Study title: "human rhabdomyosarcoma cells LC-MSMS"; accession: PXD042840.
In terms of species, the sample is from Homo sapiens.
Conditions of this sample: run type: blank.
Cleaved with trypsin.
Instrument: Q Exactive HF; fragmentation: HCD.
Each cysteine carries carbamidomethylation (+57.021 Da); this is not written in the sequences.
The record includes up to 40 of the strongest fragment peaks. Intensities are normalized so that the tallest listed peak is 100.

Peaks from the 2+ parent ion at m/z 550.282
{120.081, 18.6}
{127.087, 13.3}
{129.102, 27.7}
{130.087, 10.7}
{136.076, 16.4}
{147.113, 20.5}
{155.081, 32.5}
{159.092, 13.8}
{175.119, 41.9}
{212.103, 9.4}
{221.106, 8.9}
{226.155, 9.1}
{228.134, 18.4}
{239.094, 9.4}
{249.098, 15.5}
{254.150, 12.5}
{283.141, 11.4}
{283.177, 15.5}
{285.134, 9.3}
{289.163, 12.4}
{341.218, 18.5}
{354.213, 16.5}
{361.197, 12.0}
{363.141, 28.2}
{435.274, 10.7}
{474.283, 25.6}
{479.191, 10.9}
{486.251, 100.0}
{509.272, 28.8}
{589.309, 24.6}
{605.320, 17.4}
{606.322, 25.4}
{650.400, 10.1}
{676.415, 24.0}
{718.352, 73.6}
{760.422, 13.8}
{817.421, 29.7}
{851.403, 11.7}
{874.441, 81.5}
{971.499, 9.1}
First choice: AGPGVEDLWR, probability 0.99
Modifications: none
Molecular formula: C49H74N14O15
Intensity explained: 55%
Backbone bonds with an ion: 8 of 9
Organism: Homo sapiens
Observed mass: 1098.549 Da
Identified fragments:
ion	m/z
y8²⁺	486.251
y7	874.441
y5	718.352
y1	175.119
internal GP	155.081
y6	817.421
y3	474.283
y4	589.309
Imm-W	159.092
internal GP-CO	127.087
internal PGV	254.150
y2	361.197
b4	283.141
internal GPG	212.103
y8	971.499